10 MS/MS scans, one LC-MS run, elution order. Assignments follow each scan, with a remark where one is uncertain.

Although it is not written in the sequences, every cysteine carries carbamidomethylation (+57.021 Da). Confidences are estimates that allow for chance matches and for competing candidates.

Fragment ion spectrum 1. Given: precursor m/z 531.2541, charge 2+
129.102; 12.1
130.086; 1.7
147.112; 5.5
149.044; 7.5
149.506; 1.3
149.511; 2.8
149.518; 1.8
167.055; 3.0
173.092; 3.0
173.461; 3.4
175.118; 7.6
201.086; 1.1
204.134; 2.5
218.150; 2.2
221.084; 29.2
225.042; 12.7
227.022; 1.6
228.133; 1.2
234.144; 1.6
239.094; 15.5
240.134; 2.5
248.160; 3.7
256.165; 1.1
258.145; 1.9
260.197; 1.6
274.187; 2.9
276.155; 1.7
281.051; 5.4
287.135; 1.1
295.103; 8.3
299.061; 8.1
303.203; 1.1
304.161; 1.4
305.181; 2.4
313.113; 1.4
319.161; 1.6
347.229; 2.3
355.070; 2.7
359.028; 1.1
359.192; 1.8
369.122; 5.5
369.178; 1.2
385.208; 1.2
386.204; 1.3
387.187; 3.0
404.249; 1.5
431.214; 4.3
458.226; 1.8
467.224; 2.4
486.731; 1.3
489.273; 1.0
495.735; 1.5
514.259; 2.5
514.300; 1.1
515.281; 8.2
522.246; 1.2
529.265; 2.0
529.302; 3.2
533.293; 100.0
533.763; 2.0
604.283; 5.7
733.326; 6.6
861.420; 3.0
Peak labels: 175.118 (y(1)) | 733.326 (y(5)) | 604.283 (y(4)) | 431.214 (y(6)^2) | 861.420 (y(6)) | 173.092 (a(2)) | 467.224 (y(3)) | 458.226 (b(4)) | 495.735 (y(7)^2) | 304.161 (y(2)) | 486.731 (y(7)-18^2) | 522.246 (precursor-18^2) | 287.135 (y(2)-17) | 201.086 (b(2))
ID: AEKEHYER
Confidence in the match: 0.90
Other candidates: none

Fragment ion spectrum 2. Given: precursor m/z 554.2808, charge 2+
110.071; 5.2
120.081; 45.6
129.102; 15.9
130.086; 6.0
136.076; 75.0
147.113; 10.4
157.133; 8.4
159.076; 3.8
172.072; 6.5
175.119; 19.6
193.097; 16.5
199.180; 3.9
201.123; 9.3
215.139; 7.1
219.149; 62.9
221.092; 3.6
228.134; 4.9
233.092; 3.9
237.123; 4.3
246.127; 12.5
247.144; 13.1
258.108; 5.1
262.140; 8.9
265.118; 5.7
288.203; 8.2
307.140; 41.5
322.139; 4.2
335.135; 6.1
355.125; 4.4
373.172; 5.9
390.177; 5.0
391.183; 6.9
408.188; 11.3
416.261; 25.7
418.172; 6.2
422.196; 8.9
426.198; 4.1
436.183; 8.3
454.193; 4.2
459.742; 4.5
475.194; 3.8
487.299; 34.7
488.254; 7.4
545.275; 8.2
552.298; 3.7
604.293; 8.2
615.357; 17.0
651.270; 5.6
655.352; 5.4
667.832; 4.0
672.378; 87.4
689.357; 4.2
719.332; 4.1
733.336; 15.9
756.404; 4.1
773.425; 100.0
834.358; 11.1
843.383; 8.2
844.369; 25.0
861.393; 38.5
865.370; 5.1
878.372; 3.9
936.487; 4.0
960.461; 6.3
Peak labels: 773.425 (y(8)) | 672.378 (y(7)) | 136.076 (immonium Y) | 307.140 (a(4)) | 487.299 (y(5)) | 416.261 (y(4)) | 175.119 (y(1)) | 615.357 (y(6)) | 193.097 (internal GY-28) | 408.188 (a(5)) | 436.183 (b(5)) | 288.203 (y(2)) | 545.275 (precursor-18^2) | 488.254 (y(10)-18^2) | 172.072 (b(3)) | 418.172 (b(5)-18) | 335.135 (b(4)) | 265.118 (internal YT) | 655.352 (y(7)-17) | 459.742 (y(9)-18^2) | 237.123 (internal YT-28) | 322.139 (internal GYT) | 756.404 (y(8)-17) | 936.487 (y(9)) | 159.076 (internal TG) | 475.194 (b(6)-18) | 221.092 (internal GY)
ID: GGGYTGQAGAIR
Confidence in the match: 0.99
Other candidates: none

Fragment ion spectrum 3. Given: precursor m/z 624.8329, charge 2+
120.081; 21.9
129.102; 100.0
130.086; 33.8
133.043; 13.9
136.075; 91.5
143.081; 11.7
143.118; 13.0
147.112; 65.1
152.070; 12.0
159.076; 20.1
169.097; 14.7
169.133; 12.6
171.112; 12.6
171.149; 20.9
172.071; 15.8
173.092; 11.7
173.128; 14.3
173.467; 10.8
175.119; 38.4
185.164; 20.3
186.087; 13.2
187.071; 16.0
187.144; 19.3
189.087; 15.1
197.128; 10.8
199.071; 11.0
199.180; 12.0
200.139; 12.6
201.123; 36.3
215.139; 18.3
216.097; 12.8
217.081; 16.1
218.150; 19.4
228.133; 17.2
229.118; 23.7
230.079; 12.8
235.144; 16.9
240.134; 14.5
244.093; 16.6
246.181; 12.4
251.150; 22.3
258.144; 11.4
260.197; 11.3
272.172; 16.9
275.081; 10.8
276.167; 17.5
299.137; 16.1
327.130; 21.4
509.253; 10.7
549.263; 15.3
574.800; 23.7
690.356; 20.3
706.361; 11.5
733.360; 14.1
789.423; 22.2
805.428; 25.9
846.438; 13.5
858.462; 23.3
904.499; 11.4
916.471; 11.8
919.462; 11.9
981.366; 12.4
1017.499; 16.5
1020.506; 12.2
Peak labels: 129.102 (y(1)-18) | 136.075 (immonium Y) | 147.112 (y(1)) | 130.086 (y(1)-17) | 789.423 (y(7)) | 690.356 (y(6)) | 189.087 (b(2)) | 246.181 (y(2))
ID: STGTIVGHYSVK
Confidence in the match: 0.90
Other candidates: none

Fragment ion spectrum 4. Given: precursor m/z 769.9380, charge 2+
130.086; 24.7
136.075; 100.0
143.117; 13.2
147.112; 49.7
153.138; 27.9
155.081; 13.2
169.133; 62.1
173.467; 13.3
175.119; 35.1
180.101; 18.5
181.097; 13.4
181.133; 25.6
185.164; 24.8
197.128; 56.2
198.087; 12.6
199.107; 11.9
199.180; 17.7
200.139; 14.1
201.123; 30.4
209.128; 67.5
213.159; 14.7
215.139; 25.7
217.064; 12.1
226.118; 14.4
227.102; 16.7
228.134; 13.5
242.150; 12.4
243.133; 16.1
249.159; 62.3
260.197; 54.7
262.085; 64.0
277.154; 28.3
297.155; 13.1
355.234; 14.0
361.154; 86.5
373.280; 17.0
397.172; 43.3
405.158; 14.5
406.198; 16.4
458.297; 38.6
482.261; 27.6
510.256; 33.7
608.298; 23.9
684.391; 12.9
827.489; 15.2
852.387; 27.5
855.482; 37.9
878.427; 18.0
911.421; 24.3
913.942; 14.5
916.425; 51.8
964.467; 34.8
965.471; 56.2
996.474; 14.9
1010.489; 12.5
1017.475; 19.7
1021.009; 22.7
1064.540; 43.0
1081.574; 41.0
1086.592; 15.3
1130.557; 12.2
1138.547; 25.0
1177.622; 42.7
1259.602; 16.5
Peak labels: 260.197 (y(2)) | 147.112 (y(1)) | 1081.574 (b(9)) | 458.297 (y(4)) | 855.482 (b(7)) | 130.086 (y(1)-17) | 827.489 (a(7)) | 684.391 (y(6))
ID: RFQPVQVPEPTIK
Confidence in the match: 0.90
Other candidates: none
Further peaks fit a co-eluting peptide: M[Oxidation]NVLVLNCGSSSIK/2 at m/z 769.39, with 262.085 (b(2)) | 361.154 (b(3)) | 852.387 (y(8)) | 965.471 (y(9)) | 1064.540 (y(10)) | 1177.622 (y(11))

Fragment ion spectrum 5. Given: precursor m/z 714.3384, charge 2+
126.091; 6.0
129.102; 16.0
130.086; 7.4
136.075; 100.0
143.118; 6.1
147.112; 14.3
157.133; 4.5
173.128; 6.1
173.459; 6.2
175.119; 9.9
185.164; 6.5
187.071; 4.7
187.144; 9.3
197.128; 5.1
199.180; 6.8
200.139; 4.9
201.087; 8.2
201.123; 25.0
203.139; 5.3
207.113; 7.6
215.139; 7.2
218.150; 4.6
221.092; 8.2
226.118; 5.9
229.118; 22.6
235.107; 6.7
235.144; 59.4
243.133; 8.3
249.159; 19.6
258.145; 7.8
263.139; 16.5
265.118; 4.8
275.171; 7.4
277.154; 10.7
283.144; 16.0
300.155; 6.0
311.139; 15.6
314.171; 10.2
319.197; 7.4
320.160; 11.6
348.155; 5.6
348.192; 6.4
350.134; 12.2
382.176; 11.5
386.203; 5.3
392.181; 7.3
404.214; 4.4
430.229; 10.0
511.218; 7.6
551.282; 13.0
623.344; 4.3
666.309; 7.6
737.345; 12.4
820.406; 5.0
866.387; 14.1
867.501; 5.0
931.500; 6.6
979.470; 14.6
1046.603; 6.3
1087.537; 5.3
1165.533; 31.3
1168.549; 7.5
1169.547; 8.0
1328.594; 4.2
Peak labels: 136.075 (immonium Y) | 235.144 (a(2)) | 1165.533 (y(10)) | 263.139 (b(2)) | 129.102 (y(1)-18) | 979.470 (y(8)) | 147.112 (y(1)) | 866.387 (y(7)) | 551.282 (y(4)) | 737.345 (y(6)) | 350.134 (internal YGE) | 320.160 (b(3)) | 314.171 (internal LEA) | 243.133 (internal EL) | 201.087 (internal EA) | 221.092 (internal YG) | 258.145 (y(2)-17) | 666.309 (y(5)) | 275.171 (y(2)) | 130.086 (y(1)-17) | 215.139 (internal EL-28) | 300.155 (internal GEL) | 386.203 (y(3)-18) | 187.071 (internal GE) | 404.214 (y(3)) | 1328.594 (y(11))
ID: VYGELEADFEQK
Confidence in the match: 0.99
Other candidates: none

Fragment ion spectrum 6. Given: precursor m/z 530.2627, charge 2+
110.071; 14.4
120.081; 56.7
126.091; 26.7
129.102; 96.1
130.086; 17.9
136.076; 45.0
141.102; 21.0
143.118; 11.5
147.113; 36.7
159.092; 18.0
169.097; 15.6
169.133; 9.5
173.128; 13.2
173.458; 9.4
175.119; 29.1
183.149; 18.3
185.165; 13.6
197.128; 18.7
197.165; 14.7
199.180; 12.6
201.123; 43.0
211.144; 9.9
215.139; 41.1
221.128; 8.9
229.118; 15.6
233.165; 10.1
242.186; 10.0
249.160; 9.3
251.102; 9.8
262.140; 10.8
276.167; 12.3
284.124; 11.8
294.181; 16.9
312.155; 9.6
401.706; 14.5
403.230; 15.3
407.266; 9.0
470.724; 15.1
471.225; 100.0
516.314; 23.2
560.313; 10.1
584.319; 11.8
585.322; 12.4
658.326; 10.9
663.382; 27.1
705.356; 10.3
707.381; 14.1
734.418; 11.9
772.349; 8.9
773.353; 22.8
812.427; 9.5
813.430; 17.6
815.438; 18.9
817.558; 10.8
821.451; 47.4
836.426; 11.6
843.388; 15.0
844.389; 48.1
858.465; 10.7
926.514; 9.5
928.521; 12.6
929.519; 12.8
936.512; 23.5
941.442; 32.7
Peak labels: 129.102 (y(1)-18) | 120.081 (immonium F) | 136.076 (immonium Y) | 147.113 (y(1)) | 130.086 (y(1)-17) | 294.181 (y(2)) | 407.266 (y(3))
ID: M[Oxidation]NDYILFK
Confidence in the match: 0.75
Other candidates: M[Oxidation]NDYIIFK, 0.15
The sequence fits with Ile and with Leu.

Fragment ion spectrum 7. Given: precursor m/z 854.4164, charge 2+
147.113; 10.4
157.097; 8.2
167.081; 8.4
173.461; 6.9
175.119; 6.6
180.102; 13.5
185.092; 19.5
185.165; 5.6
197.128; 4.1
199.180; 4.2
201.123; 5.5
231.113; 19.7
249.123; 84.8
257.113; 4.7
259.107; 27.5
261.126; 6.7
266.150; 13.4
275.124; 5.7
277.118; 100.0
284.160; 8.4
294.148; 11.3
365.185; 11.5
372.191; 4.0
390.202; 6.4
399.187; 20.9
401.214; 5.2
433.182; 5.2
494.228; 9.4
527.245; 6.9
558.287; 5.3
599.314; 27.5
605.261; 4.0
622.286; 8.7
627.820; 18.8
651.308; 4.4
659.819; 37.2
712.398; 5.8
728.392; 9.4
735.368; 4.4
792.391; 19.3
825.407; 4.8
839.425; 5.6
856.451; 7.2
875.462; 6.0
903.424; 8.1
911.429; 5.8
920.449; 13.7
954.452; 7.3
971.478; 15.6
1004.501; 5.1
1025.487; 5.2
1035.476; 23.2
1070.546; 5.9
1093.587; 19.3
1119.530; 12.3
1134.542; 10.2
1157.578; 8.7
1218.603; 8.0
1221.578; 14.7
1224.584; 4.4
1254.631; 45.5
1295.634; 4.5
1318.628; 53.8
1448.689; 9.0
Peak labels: 277.118 (b(2)) | 249.123 (a(2)) | 1318.628 (y(12)) | 1254.631 (y(12)-64) | 659.819 (y(12)^2) | 259.107 (b(2)-18) | 1035.476 (y(9)) | 399.187 (internal PSVD) | 185.092 (internal PS) | 792.391 (y(7)) | 627.820 (y(12)-64^2) | 971.478 (y(9)-64) | 1221.578 (y(11)) | 920.449 (y(8)) | 266.150 (internal PSV-18) | 365.185 (y(3)) | 294.148 (y(2)) | 147.113 (y(1)) | 1134.542 (y(10)) | 494.228 (y(4)) | 728.392 (y(7)-64) | 622.286 (y(5)) | 1157.578 (y(11)-64) | 167.081 (internal PS-18) | 284.160 (internal PSV) | 157.097 (internal PS-28) | 903.424 (y(8)-17) | 856.451 (y(8)-64) | 527.245 (internal PSVDQ) | 390.202 (b(3)) | 1070.546 (y(10)-64) | 558.287 (y(5)-64) | 651.308 (y(12)-17^2) | 735.368 (y(6)) | 372.191 (b(3)-18) | 605.261 (y(5)-17)
ID: EFIPSVDQGLQEAM[Oxidation]K
Confidence in the match: 0.99
Other candidates: none

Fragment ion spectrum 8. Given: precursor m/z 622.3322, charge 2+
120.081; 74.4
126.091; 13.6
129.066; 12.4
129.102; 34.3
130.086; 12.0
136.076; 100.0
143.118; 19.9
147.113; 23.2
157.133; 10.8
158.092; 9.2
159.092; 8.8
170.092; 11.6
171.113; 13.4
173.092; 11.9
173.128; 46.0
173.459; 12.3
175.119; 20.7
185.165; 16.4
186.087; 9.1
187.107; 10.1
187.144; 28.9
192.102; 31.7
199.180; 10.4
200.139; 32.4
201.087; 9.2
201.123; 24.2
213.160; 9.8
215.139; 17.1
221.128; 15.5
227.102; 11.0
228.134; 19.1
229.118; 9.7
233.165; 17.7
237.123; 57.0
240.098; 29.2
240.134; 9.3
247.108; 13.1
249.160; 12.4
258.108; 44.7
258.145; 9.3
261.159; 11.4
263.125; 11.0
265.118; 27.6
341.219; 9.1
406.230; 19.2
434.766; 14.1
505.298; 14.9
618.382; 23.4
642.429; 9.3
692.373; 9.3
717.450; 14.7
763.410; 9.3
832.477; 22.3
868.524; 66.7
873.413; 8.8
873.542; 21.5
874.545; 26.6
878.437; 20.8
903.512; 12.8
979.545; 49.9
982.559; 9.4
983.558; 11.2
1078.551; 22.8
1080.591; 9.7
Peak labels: 136.076 (immonium Y) | 120.081 (immonium F) | 237.123 (a(2)) | 979.545 (y(9)) | 129.102 (y(1)-18) | 265.118 (b(2)) | 618.382 (y(6)) | 147.113 (y(1)) | 832.477 (y(8)) | 406.230 (y(4)) | 505.298 (y(5)) | 717.450 (y(7)) | 247.108 (b(2)-18) | 130.086 (y(1)-17) | 1080.591 (y(10)) | 258.145 (internal VSA) | 240.134 (internal VSA-18)
ID: YTFDVLVSATK
Confidence in the match: 0.99
Other candidates: none

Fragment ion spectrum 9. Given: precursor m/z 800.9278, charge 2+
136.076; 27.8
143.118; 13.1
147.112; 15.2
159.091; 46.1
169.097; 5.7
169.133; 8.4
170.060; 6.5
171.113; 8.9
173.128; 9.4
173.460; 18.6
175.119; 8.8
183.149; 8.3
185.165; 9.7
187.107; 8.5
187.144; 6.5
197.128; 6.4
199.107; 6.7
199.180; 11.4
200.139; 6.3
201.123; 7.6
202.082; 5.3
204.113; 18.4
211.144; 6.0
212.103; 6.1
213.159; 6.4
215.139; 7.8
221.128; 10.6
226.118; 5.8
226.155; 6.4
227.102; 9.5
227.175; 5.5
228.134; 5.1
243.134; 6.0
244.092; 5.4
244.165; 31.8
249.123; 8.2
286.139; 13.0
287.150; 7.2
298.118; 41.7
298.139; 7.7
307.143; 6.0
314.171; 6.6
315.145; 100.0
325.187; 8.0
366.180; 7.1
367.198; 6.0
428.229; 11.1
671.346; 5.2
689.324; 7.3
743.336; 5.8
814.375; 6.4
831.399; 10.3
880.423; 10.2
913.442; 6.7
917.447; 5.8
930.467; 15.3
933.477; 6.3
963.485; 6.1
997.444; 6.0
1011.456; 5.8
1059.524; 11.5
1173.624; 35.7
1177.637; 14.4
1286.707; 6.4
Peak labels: 315.145 (b(2)) | 159.091 (immonium W) | 298.118 (b(2)-17) | 1173.624 (y(11)) | 244.165 (y(2)) | 136.076 (immonium Y) | 147.112 (y(1)) | 143.118 (internal AV-28) | 428.229 (b(3)) | 171.113 (internal AV) | 169.133 (internal VP-28) | 183.149 (internal IP-28) | 325.187 (internal PLN) | 689.324 (internal PLNSNY) | 287.150 (a(2)) | 1286.707 (y(12)) | 197.128 (internal VP) | 226.155 (y(2)-18) | 200.139 (internal LN-28) | 963.485 (y(9)) | 211.144 (internal IP) | 202.082 (internal NS) | 228.134 (internal LN)
ID: WQIPLNSNYAAVPK
Confidence in the match: 0.90
Other candidates: none

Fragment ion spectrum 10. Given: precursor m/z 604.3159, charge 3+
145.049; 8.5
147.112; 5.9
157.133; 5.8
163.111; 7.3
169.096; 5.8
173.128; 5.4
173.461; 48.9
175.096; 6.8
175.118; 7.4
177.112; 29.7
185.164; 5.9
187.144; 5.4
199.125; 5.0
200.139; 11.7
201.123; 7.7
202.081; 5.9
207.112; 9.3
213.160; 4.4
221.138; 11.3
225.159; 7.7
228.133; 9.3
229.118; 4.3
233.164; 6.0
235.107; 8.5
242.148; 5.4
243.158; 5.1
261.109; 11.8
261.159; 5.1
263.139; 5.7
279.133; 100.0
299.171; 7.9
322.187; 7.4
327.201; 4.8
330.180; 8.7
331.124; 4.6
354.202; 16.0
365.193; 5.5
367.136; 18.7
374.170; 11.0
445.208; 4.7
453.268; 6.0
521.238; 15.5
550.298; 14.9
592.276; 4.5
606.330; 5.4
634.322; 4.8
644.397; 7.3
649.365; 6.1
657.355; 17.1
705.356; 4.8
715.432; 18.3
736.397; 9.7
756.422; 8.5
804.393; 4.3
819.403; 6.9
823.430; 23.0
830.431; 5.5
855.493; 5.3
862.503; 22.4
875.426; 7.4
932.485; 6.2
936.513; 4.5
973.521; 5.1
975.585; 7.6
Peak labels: 823.430 (y(7)) | 550.298 (y(4)) | 736.397 (y(6)) | 175.118 (y(1)) | 322.187 (y(2)) | 875.426 (b(8)) | 649.365 (y(5)) | 202.081 (b(2)) | 331.124 (b(3)) | 936.513 (y(8)) | 804.393 (b(7))
ID: SNEFLVNALSSVVEFR
Confidence in the match: 0.90
Other candidates: none

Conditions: Cecal microbial cells incubated anaerobically at 37 °C in 10-fold diluted Gifu medium with 4 g/l inulin or U-13C-inulin; proteins trypsin-digested; label-free DDA LC-MS/MS on Orbitrap Fusion. Proteins were digested with trypsin. The peptide ions were fragmented by HCD; the mass spectrometer was Orbitrap Fusion.